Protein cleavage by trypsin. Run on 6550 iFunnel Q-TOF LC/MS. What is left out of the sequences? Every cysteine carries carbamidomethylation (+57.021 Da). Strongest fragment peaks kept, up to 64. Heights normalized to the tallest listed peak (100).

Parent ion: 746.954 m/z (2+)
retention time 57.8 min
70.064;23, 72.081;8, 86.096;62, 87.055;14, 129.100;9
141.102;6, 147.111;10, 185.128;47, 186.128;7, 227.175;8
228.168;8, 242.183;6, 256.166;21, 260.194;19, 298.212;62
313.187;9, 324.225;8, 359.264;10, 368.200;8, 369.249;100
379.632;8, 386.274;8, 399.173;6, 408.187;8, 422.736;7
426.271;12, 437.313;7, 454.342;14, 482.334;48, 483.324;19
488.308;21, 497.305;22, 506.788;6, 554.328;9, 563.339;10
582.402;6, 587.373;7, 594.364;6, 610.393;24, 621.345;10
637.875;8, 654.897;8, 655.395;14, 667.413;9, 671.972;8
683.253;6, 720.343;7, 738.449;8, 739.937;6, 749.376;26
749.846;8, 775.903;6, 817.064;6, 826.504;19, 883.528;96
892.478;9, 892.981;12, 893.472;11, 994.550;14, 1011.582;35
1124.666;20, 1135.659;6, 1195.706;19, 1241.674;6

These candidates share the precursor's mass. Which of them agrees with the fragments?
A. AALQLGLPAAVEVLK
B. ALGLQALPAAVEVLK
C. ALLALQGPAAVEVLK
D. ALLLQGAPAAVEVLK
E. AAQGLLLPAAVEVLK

C; ALLALQGPAAVEVLK. The b and y ion matches total 10 for A, 10 for B, 17 for C, 11 for D and 8 for E.

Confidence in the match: confident
Fragment matches: 369.249 is b_4 | 883.528 is y_9 | 298.212 is b_3 | 86.096 is imm(L/I) | 482.334 is b_5 | 185.128 is b_2 | 1011.582 is y_10 | 610.393 is b_6 | 70.064 is imm(P) | 488.308 is y_4 | 1124.666 is y_11 | 1195.706 is y_12 | 826.504 is y_8 | 260.194 is y_2 | 994.550 is y_10-NH3 | 454.342 is a_5 | 426.271 is internal LALQ | 359.264 is y_3 | 147.111 is y_1 | 667.413 is b_7 | 554.328 is y_11-NH3++ | 313.187 is internal ALQ | 654.897 is y_13++ | 227.175 is internal LL | 738.449 is precursor-NH3++ | 72.081 is imm(V) | 587.373 is y_5